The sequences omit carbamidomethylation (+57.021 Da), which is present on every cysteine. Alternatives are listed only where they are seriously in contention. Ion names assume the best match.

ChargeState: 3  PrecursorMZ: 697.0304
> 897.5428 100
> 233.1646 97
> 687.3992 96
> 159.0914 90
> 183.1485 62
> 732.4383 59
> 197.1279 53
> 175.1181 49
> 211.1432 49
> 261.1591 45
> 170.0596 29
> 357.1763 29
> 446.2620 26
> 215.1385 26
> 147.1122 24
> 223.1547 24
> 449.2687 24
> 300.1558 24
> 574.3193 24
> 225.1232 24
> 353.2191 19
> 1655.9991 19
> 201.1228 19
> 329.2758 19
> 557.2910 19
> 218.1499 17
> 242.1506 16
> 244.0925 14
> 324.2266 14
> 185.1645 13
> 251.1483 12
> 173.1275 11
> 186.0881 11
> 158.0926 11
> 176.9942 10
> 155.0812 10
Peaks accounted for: 147.1122 -> y1 +K | 218.1499 -> y2 +A | 446.2620 -> y4 +DI | 574.3193 -> y5 +Q | 687.3992 -> y6 +L | 897.5428 -> y8 +PI | 449.2687 -> y8^2 | 261.1591 -> b2 +IF | 201.1228 -> y2-NH3 | 557.2910 -> y5-NH3 | 233.1646 -> a2 | 183.1485 -> PI-CO internal | 211.1432 -> PI internal | 242.1506 -> LQ internal | 244.0925 -> EN internal | 300.1558 -> DIA internal | 324.2266 -> PIL internal | 357.1763 -> LQD internal | 159.0914 -> W immonium
Proposed peptides: {"IFWGSGAVMENPILQDIAK": "90%"}
Mods: none
Formula: C96H149N23O27S
Theoretical neutral mass: 2088.0714 Da
Mass error: -1.0 ppm
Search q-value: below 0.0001
Precursor neutral mass: 2088.069 Da
Stretches of unproven order: I1-F2, W3-N11, P12-I13, D16-I17

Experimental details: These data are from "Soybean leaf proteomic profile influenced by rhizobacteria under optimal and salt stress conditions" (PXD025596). Sample origin: Glycine max. Recorded for this sample: material: leaf; setting: growth chamber, vermiculite; time: 28 days after planting. Digestion protease: trypsin. Measurements were performed with Q Exactive HF as the instrument.